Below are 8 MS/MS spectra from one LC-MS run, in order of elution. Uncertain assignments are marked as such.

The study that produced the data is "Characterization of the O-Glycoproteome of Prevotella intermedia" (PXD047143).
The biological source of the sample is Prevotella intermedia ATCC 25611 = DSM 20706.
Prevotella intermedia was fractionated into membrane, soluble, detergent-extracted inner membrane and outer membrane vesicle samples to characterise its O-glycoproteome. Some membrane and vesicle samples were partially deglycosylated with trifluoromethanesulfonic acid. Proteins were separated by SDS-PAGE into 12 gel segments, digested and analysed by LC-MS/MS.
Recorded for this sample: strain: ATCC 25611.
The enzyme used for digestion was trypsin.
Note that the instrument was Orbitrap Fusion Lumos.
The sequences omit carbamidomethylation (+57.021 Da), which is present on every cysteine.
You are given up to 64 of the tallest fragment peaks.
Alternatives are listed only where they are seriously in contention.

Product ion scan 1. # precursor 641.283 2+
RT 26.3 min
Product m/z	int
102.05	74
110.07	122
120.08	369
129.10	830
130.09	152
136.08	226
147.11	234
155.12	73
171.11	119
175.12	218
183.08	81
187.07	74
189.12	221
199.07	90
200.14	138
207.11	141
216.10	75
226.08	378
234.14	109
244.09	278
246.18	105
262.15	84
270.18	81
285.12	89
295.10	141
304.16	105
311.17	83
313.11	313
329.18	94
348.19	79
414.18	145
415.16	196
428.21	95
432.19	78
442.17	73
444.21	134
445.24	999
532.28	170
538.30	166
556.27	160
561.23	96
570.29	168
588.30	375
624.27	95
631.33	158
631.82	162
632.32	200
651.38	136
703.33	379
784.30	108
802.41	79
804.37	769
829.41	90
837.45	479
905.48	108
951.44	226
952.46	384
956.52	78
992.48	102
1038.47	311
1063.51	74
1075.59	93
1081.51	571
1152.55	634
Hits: unidentified
Some peaks fit a peptide that may have been co-isolated: KAEDGELYISR, charge 2, m/z 640.82; its peaks: 175.12: y1 | 200.14: b2 | 262.15: y2 | 329.18: b3 | 444.21: b4 | 538.30: y4 | 651.38: y5 | 837.45: y7 | 1081.51: y9 | 1152.55: y10

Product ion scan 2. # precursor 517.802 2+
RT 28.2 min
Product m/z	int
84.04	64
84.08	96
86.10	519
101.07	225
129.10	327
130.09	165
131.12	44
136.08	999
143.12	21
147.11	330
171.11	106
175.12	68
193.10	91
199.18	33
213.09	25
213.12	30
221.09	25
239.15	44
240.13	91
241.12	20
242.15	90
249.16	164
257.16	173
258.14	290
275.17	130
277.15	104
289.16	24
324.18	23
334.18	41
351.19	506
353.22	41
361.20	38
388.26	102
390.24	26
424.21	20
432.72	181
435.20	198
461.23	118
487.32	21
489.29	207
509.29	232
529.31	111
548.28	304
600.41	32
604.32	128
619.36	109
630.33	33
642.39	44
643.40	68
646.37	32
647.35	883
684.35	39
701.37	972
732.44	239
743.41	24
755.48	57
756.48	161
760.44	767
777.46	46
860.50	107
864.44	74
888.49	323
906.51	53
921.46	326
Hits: not identified
Some peaks fit a peptide that may have been co-isolated: IGYPDKWR, charge 2, m/z 517.77; its peaks: 171.11: b2 | 175.12: y1 | 334.18: b3 | 361.20: y2 | 489.29: y3 | 604.32: y4 | 701.37: y5 | 864.44: y6 | 921.46: y7

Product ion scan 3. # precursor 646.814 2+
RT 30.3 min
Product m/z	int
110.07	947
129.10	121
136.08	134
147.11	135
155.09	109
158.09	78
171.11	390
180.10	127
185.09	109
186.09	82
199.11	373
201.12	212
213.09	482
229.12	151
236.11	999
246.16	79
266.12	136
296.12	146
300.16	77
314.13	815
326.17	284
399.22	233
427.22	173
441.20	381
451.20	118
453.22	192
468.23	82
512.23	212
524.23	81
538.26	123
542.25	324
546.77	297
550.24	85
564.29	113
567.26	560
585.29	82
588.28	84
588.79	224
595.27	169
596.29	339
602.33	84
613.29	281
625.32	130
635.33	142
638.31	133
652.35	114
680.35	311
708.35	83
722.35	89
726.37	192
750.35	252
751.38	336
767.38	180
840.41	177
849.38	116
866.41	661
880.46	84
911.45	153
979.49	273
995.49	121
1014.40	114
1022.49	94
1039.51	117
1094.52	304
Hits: no confident match

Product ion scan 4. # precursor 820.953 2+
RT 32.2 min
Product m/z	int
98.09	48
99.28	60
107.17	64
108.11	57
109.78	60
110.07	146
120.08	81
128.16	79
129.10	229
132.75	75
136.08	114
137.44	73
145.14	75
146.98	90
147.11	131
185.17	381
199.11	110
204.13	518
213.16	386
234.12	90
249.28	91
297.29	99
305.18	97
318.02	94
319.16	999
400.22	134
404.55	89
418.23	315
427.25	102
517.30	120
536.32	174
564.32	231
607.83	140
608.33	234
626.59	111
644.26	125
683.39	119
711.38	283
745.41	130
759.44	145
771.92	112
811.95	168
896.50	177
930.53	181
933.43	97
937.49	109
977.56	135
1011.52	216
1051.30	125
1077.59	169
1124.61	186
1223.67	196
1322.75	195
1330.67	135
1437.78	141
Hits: not identified

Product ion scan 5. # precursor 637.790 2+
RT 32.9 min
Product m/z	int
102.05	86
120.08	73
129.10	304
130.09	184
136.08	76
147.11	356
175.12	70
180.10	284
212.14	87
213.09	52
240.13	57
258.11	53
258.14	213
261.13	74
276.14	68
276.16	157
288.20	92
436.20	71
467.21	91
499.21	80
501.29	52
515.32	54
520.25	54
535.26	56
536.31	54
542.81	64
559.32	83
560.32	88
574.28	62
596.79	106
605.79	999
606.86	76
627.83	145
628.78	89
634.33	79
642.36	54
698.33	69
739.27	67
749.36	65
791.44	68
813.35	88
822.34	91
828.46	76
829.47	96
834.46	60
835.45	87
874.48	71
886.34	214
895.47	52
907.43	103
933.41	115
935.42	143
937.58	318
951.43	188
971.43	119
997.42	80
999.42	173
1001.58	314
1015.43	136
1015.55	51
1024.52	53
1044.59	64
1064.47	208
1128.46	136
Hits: not identified

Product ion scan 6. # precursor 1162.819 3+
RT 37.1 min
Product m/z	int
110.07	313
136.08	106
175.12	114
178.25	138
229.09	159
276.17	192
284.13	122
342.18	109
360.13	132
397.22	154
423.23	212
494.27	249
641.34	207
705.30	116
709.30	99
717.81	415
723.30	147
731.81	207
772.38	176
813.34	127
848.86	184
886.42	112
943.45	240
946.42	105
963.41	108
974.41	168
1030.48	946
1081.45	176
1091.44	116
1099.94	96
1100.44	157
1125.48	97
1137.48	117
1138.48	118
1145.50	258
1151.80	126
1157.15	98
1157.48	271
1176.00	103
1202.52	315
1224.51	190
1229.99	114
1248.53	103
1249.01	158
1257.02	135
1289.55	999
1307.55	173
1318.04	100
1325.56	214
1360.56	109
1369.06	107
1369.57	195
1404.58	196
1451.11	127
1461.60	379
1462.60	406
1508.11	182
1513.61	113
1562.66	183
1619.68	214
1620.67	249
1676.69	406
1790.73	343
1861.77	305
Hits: no confident match

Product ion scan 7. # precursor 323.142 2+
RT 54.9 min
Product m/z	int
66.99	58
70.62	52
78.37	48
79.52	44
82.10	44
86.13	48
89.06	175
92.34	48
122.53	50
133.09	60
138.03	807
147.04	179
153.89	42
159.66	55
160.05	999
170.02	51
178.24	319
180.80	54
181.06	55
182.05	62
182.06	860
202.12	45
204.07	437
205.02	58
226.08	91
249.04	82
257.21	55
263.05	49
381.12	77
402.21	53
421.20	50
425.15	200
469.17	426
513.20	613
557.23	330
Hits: no peptide assigned

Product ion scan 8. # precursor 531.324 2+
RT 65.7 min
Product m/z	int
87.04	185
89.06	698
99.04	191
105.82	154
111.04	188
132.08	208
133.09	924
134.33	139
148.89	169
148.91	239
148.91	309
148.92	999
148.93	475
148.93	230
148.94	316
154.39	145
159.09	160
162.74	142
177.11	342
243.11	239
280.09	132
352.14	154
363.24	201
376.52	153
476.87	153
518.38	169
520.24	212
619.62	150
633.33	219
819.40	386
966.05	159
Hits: no confident match